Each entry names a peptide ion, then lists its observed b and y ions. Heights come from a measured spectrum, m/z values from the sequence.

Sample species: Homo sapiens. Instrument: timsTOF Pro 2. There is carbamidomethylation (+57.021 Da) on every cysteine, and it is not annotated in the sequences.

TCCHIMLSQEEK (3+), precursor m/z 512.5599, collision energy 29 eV
276.155 [999] [y2]
559.175 [192] [b4]
620.289 [919] [y5]
637.797 [838] [y10 2+]
672.259 [928] [b5]
717.812 [807] [y11 2+]
733.373 [596] [y6]
803.300 [646] [b6]
864.413 [928] [y7]
977.497 [666] [y8]

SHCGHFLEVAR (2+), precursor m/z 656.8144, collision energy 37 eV
345.224 [549] [y3]
385.129 [478] [b3]
474.267 [560] [y4]
579.209 [555] [b5]
587.351 [609] [y5]
734.420 [417] [y6]
871.478 [368] [y7]
928.500 [456] [y8]
1067.473 [461] [b9]
1088.531 [999] [y9]

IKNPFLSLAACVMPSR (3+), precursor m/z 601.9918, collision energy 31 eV
359.204 [999] [y3]
490.244 [885] [y4]
589.313 [548] [y5]
600.350 [337] [b5]
713.434 [402] [b6]
749.343 [223] [y6]
800.466 [391] [b7]
820.380 [581] [y7]
891.418 [803] [y8]
913.551 [434] [b8]
1004.502 [673] [y9]

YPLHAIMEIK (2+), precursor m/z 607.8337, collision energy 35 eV
374.207 [999] [b3]
520.280 [458] [y4]
582.303 [854] [b5]
633.364 [823] [y5]
704.401 [976] [y6]
841.460 [496] [y7]
954.544 [694] [y8]
955.471 [640] [b8]

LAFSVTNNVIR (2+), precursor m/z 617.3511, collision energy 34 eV
332.197 [263] [b3]
501.314 [687] [y4]
615.357 [518] [y5]
716.405 [642] [y6]
815.473 [999] [y7]
902.505 [433] [y8]
946.499 [45] [b9]
1049.574 [317] [y9]
1120.611 [321] [y10]

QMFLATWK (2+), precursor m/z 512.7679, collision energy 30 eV
333.192 [646] [y2]
434.240 [396] [y3]
505.277 [999] [y4]
520.259 [254] [b4]
618.361 [701] [y5]
765.429 [424] [y6]
896.470 [107] [y7]

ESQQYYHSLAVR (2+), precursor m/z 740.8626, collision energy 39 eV
458.309 [684] [y4]
473.199 [452] [b4]
545.341 [999] [y5]
682.399 [714] [y6]
845.463 [749] [y7]
1008.526 [345] [y8]
1136.585 [166] [y9]

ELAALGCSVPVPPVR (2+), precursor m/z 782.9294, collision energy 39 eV
243.134 [179] [b2]
314.171 [958] [b3]
371.240 [606] [y3]
385.208 [999] [b4]
468.293 [785] [y4]
498.292 [820] [b5]
567.361 [599] [y5]
664.414 [730] [y6]
763.482 [407] [y7]
850.515 [586] [y8]
901.445 [172] [b9]
1010.545 [813] [y9]
1067.567 [365] [y10]
1180.651 [696] [y11]
1251.688 [365] [y12]

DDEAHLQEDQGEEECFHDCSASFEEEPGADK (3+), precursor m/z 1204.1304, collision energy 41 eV
616.294 [731] [y6]
681.284 [777] [b6]
809.342 [592] [b7]
1035.392 [999] [b17 2+]
1053.412 [703] [b9]
1179.516 [592] [y11]
1562.570 [990] [b26 2+]

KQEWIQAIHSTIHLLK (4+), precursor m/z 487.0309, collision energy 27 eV
260.197 [835] [y2]
373.281 [276] [y3]
386.203 [540] [b3]
474.785 [811] [y8 2+]
531.327 [999] [y9 2+]
567.806 [958] [b9 2+]
572.283 [934] [b4]
685.367 [835] [b5]
687.417 [646] [y12 2+]
724.472 [540] [y6]
811.504 [270] [y7]
948.562 [441] [y8]
997.547 [288] [b8]
1061.647 [488] [y9]

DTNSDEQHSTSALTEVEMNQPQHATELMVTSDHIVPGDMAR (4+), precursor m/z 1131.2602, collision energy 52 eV
377.197 [333] [y3]
498.258 [783] [y9 2+]
533.184 [391] [b5]
646.298 [446] [y6]
745.366 [999] [y7]
790.285 [437] [b7]
858.450 [248] [y8]
927.344 [175] [b8]
936.453 [369] [y17 2+]
971.972 [554] [y18 2+]
995.509 [288] [y9]
1109.464 [508] [b20 2+]
1153.057 [477] [y21 2+]

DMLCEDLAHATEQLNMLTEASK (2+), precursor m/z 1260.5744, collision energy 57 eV
520.189 [999] [b4]
535.272 [702] [y5]
648.356 [735] [y6]
764.259 [363] [b6]
893.440 [264] [y8]
948.380 [553] [b8]
1134.582 [603] [y10]
1156.476 [454] [b10]
1257.524 [495] [b11]
1364.673 [388] [y12]
1643.806 [495] [y15]